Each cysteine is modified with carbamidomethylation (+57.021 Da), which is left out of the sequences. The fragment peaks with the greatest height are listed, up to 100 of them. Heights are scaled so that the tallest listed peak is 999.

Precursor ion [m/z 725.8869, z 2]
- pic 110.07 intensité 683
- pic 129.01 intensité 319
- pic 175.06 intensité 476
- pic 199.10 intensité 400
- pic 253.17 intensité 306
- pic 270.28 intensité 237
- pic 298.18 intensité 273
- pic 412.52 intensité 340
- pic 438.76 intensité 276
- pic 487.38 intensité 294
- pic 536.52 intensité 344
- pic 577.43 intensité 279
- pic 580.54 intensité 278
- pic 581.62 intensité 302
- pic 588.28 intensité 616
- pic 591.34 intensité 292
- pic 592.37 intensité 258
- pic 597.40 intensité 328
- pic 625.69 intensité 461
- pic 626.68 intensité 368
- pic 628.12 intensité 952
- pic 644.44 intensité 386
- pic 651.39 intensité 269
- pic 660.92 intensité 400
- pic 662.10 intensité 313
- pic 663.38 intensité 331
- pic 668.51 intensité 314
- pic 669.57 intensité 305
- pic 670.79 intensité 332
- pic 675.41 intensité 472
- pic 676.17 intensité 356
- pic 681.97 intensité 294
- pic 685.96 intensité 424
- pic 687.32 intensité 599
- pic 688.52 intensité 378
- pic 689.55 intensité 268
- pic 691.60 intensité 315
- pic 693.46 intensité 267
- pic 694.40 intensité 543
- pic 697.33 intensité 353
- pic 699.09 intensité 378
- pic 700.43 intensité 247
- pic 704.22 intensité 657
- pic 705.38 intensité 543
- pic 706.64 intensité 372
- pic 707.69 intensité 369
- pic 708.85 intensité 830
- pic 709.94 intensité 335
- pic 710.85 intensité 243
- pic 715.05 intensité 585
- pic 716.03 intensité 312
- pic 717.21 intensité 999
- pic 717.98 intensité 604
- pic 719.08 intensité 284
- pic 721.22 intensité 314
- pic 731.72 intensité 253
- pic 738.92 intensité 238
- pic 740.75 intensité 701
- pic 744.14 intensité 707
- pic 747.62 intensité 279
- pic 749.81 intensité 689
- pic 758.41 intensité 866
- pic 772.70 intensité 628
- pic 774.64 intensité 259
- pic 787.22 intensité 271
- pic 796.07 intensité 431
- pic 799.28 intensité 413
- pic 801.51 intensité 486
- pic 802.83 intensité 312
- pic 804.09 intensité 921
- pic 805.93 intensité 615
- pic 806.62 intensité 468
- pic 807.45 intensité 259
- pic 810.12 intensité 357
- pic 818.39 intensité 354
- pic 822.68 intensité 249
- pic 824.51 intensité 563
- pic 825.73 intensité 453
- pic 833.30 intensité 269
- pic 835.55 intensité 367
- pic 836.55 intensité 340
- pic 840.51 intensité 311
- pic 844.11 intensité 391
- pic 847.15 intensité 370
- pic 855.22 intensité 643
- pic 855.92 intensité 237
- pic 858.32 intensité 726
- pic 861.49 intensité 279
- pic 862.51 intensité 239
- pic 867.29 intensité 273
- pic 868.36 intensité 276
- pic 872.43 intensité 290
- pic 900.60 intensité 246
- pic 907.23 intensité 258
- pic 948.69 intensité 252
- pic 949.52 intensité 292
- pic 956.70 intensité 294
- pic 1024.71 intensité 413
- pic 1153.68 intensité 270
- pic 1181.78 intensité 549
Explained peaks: 717.21 [precursor-H2O++] | 110.07 [H immonium] | 588.28 [y5] | 687.32 [y6] | 824.51 [y7] | 175.06 [y1] | 675.41 [y12++] | 1024.71 [y9] | 199.10 [b2] | 577.43 [y10++] | 298.18 [b3] | 1153.68 [y10] | 270.28 [a3]
Best match: TPVESLHVSQTPR - very strong, 99%
Molecular formula: C62H103N19O21
Matched intensity: 16%
Bonds covered: 8 of 12
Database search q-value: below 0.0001
Measured neutral mass: 1449.759 Da
Stretches of unproven order: S5-L6, S9-P12

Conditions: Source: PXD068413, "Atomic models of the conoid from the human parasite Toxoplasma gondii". The sample material stems from Toxoplasma gondii. The enzyme used for digestion was trypsin. Note that the instrument was Orbitrap Eclipse. Fragment m/z values are accurate only to about 0.5.